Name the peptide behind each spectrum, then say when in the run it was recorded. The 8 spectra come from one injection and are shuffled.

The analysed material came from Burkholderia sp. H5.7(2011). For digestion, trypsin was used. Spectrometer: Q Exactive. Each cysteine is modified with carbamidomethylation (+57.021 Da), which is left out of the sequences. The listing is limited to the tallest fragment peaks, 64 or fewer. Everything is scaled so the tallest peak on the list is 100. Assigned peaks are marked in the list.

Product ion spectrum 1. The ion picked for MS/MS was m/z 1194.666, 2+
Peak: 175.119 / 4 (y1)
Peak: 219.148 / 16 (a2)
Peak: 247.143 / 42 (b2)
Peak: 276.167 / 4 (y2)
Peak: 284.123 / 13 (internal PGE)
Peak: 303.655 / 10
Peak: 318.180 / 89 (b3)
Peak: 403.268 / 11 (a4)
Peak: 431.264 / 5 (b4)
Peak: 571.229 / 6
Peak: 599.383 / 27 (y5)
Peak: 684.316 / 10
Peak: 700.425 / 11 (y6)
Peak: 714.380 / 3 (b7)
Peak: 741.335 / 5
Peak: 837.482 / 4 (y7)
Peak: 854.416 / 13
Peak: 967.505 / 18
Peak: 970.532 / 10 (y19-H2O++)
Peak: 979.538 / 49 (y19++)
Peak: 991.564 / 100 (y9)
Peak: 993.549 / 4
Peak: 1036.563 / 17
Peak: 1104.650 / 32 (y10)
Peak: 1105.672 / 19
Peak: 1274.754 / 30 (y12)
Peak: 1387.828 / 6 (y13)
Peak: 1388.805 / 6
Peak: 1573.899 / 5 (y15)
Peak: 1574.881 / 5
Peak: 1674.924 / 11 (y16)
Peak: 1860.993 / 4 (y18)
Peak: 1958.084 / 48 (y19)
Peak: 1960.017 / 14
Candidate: FVALPGETGELGILPGHTPLITR
Certainty: 99%
Not ruled out: none
Retention time: 51.2 min

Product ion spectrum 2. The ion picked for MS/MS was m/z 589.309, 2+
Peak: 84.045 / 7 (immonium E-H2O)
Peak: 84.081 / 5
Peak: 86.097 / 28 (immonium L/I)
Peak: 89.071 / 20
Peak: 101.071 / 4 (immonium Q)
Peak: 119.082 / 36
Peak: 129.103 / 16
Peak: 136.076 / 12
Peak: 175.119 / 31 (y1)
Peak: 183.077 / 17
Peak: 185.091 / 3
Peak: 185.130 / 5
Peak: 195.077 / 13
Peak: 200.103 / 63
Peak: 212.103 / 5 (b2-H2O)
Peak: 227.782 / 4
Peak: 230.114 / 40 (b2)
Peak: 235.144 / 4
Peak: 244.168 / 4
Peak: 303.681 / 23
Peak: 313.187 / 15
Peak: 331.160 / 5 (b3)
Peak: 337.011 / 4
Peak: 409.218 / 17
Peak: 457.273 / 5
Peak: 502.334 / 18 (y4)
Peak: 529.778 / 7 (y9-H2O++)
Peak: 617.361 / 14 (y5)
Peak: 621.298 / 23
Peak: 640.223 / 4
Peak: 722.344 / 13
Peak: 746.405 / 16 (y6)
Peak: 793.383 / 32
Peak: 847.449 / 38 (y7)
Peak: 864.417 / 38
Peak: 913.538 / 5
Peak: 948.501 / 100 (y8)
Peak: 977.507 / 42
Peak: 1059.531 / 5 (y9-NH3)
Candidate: TQTTEDTLLR
Certainty: 99%
Not ruled out: none
Likely also present: AQLAATPDAYR, charge 2, m/z 588.81; its peaks: b2 200.103, b3 313.187, y3 409.218, y5 621.298, y6 722.344, y7 793.383, y8 864.417, y9 977.507
Retention time: 28.8 min

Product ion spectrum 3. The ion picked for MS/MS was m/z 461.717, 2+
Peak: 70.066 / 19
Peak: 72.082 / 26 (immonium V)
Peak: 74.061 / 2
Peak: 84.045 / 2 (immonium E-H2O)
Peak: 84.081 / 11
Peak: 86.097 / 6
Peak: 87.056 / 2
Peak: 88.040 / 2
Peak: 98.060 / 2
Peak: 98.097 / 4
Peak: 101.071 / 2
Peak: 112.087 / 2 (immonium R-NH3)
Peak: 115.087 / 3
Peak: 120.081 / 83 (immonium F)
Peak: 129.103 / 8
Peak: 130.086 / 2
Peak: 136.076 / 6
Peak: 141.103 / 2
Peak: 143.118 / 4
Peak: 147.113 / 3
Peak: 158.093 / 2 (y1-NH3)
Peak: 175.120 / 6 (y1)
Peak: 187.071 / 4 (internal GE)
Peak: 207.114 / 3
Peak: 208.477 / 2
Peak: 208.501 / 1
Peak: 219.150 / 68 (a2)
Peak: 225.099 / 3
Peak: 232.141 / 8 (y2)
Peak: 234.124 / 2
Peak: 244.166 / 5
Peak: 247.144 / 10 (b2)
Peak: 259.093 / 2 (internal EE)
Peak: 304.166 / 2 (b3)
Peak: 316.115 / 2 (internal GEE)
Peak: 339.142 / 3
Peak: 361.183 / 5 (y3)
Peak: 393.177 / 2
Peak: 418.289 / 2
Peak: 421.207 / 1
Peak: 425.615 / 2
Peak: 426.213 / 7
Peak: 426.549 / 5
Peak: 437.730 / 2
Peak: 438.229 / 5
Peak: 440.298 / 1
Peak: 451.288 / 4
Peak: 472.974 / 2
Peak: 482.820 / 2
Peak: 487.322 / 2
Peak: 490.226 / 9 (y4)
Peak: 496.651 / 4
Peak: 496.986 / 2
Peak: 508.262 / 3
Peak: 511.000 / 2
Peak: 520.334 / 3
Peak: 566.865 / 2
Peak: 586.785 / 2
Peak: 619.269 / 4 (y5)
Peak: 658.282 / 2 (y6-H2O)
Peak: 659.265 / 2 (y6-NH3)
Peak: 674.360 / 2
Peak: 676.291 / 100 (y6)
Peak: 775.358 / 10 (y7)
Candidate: FVGEEEGR
Certainty: 99%
Not ruled out: none
Retention time: 21.8 min

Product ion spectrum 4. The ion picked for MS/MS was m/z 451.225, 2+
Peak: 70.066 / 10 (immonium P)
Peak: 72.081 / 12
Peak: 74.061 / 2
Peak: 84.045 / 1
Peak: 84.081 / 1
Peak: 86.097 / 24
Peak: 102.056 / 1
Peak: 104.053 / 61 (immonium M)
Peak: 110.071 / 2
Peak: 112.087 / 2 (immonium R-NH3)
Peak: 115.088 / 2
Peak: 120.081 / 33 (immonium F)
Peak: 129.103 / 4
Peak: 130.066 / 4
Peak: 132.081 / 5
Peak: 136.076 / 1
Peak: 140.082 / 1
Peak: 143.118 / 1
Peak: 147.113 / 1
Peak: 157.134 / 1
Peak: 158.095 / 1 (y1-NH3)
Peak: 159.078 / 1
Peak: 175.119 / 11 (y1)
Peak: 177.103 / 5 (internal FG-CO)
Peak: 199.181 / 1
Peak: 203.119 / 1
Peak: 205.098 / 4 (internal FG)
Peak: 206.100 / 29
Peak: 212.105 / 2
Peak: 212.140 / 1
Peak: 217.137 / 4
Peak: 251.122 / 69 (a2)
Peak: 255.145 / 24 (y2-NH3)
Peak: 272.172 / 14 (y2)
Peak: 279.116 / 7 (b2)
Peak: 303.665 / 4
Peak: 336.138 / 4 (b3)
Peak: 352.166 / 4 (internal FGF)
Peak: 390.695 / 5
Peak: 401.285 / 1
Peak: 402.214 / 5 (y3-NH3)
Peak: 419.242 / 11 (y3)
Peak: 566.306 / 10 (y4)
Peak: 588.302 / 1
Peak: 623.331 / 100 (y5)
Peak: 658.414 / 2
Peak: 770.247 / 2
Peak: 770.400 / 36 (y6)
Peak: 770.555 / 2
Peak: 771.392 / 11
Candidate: MFGFFPR
Certainty: 99%
Not ruled out: none
Retention time: 44.4 min

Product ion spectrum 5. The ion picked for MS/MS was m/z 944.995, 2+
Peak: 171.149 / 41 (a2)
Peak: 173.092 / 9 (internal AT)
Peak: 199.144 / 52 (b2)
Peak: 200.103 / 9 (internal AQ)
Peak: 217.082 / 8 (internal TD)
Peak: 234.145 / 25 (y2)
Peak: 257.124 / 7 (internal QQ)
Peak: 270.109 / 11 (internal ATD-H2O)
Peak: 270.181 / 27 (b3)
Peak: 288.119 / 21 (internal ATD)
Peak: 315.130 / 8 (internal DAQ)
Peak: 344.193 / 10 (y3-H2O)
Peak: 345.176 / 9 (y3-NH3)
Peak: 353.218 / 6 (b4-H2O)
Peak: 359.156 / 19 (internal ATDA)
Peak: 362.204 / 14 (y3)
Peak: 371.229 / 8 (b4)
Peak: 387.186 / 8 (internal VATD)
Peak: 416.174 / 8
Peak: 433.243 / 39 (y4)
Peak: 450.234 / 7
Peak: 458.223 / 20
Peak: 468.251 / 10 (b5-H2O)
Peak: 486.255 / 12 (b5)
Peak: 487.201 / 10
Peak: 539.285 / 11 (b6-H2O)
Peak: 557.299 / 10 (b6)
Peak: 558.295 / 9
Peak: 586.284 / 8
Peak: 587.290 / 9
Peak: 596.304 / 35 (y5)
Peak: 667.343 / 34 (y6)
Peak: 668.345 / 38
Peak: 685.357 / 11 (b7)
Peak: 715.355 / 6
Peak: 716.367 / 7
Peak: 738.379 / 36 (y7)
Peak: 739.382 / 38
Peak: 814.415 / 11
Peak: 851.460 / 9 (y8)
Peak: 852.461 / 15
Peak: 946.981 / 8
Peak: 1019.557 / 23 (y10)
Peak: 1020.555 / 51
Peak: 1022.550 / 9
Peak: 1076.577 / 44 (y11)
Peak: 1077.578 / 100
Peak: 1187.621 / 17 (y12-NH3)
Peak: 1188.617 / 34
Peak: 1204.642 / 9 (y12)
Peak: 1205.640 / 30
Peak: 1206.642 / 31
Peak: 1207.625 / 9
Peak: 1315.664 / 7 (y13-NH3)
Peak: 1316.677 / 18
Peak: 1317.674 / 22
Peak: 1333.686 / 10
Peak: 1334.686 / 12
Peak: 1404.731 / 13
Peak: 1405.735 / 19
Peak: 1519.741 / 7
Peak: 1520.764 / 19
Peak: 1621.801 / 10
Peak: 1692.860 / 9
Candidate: VVATDAQQGPALAAYAQSK
Certainty: 99%
Not ruled out: none
Retention time: 34.4 min

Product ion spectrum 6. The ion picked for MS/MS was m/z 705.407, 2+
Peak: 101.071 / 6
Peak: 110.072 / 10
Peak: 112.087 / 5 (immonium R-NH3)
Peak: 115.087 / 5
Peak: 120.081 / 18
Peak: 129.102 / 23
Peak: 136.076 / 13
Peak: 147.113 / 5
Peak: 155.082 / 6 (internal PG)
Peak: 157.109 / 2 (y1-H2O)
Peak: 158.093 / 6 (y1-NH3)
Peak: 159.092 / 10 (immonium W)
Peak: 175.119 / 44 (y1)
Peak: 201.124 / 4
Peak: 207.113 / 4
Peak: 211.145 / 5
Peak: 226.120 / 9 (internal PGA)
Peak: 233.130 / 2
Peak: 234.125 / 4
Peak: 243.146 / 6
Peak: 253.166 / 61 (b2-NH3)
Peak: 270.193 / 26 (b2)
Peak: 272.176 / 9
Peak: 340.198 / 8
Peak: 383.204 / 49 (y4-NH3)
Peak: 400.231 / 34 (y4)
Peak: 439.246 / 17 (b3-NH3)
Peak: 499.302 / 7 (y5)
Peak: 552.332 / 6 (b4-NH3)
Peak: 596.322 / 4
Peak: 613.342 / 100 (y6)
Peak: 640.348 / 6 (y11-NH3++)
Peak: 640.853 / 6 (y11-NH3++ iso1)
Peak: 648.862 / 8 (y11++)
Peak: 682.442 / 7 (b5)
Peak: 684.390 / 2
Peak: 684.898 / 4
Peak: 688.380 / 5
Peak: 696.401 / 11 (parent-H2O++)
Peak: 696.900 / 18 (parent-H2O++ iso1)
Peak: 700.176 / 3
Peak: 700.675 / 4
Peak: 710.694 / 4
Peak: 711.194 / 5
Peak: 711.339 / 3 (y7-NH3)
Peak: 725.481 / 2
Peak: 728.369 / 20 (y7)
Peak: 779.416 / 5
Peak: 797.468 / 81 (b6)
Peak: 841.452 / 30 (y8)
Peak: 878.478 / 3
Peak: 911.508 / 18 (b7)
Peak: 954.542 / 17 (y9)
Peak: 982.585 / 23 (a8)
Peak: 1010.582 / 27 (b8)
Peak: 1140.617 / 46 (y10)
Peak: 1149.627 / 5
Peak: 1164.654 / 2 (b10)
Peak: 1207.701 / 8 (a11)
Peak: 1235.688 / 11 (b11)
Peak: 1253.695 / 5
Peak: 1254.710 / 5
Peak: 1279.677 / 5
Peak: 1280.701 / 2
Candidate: IRWILDNVPGAR
Certainty: 99%
Not ruled out: none
Retention time: 41.1 min

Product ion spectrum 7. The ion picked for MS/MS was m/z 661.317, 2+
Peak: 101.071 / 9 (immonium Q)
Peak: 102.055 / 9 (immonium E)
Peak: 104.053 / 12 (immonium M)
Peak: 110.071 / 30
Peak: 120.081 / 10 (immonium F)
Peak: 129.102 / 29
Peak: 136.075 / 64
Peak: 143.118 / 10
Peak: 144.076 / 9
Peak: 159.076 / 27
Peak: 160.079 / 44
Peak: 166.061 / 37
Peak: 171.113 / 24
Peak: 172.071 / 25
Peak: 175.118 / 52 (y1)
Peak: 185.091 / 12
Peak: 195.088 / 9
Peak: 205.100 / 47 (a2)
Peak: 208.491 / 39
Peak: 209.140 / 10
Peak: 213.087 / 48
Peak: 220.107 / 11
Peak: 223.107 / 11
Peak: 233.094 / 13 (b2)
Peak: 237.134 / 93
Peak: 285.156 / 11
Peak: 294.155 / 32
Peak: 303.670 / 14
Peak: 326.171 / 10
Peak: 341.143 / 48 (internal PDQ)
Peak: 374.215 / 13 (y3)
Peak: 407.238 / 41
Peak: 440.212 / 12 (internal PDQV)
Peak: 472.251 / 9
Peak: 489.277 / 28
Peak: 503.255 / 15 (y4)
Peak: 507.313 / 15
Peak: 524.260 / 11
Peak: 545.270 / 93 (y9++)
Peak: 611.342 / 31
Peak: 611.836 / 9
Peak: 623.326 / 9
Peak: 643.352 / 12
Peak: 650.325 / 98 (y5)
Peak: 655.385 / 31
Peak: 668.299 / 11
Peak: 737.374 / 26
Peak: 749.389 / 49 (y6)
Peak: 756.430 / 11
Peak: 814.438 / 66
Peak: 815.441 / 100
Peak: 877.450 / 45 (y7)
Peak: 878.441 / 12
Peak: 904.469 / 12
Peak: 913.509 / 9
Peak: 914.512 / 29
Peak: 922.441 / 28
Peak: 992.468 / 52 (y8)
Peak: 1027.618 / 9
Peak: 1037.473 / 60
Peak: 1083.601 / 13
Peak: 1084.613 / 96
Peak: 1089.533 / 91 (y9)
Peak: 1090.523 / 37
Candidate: MTPDQVFEQAR
Certainty: 99%
Not ruled out: none
Retention time: 37.5 min

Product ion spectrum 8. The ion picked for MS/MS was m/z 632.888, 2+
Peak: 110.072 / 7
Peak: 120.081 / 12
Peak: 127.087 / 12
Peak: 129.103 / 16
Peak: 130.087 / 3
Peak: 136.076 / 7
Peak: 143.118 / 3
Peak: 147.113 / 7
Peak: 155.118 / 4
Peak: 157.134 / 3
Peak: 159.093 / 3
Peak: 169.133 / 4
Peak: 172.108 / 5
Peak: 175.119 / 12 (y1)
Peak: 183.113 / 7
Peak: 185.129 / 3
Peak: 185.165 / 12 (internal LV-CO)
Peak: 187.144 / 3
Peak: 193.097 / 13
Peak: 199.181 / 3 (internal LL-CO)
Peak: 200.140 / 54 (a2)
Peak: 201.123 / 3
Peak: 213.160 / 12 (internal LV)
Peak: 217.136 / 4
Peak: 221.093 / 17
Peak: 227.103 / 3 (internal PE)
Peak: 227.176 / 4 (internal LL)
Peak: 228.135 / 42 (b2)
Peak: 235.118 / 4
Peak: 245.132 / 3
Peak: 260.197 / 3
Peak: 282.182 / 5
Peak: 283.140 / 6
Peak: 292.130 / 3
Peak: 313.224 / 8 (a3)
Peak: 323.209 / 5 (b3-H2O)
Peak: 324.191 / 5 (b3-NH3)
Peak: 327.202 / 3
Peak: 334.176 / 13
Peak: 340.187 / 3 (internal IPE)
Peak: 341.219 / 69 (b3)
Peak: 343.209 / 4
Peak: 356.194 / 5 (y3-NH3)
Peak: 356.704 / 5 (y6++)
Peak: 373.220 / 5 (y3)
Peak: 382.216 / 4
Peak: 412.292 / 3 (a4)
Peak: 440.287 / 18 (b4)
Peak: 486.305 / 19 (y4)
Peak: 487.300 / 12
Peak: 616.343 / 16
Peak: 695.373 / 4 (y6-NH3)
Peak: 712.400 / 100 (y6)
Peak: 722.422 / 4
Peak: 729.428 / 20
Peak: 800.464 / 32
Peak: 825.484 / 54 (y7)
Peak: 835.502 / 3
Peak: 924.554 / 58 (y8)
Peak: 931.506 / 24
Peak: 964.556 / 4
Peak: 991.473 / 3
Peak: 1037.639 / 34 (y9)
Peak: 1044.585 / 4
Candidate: NLLVIPELPTR
Certainty: 99%
Not ruled out: none
Retention time: 46.9 min